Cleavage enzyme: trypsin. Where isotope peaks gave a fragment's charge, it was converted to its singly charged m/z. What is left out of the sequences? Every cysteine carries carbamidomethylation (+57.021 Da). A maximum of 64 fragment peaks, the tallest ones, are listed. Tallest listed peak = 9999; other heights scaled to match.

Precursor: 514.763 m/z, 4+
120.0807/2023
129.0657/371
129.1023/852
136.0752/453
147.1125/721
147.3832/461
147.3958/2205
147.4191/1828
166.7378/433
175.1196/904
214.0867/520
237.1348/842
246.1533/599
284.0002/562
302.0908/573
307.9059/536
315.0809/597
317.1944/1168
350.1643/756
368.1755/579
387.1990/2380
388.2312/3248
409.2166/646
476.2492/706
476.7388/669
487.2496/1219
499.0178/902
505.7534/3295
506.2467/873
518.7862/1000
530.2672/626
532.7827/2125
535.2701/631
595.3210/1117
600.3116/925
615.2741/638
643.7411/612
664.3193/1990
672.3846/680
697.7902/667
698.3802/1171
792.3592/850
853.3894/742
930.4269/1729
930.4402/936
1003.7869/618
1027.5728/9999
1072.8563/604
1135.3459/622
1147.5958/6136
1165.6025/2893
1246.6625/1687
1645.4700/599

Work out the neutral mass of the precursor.
2055.023 Da, calculated as (m/z − 1.00728) × 4.

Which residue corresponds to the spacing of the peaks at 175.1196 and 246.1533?
Delta = 71.0337; match: alanine (A) (residue mass 71.0371).

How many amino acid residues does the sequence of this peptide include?
A total of 18 residues.

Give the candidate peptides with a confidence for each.
KLDTHPCVITVQEM(+15.99)AAAR (0.99)

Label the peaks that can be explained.
1147.5958 = b10-H2O+; 388.2312 = y4+; 1165.6025 = b10+; 532.7827 = b9++; 664.3193 = y6+; 1246.6625 = b11-H2O+; 317.1944 = y3+; 595.3210 = b5+; 600.3116 = y6-CH4SO+; 175.1196 = y1+; 792.3592 = y7+; 535.2701 = y5+; 246.1533 = y2+

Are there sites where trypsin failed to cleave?
After K1; 1 in total.

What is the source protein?
Heat shock protein 75 kDa, mitochondrial (LOC113508241, A0A7E5X1F1, Trichoplusia ni), residues 593 to 610.